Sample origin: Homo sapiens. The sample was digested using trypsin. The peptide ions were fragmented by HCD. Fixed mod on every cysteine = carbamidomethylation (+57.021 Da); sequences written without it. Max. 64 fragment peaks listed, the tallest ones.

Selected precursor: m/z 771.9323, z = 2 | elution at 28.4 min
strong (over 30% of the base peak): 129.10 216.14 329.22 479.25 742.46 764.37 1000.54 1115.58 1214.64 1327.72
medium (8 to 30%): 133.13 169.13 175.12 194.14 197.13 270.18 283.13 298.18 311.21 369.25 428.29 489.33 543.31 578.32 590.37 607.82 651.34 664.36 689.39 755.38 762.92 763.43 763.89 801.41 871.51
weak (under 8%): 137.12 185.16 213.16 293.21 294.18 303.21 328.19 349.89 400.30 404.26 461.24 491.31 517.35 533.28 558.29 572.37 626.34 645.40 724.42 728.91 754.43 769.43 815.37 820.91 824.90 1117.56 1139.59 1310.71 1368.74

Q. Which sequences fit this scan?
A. SKLVDEEPQLTKR
Posterior probability: 99%

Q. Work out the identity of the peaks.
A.
175.12 y1
303.21 y2
404.26 y3
517.35 y4
645.40 y5
742.46 y6
871.51 y7
1000.54 y8
1115.58 y9
558.29 y9++
1214.64 y10
607.82 y10++
1327.72 y11
664.36 y11++
216.14 b2
329.22 b3
428.29 b4
543.31 b5
801.41 b7
1139.59 b10
1368.74 b12
1310.71 y11-NH3
311.21 b3-H2O
400.30 a4
762.92 precursor-H2O++
185.16 int LV-CO
213.16 int LV
328.19 int LVD
763.43 precursor-H2O++ 13C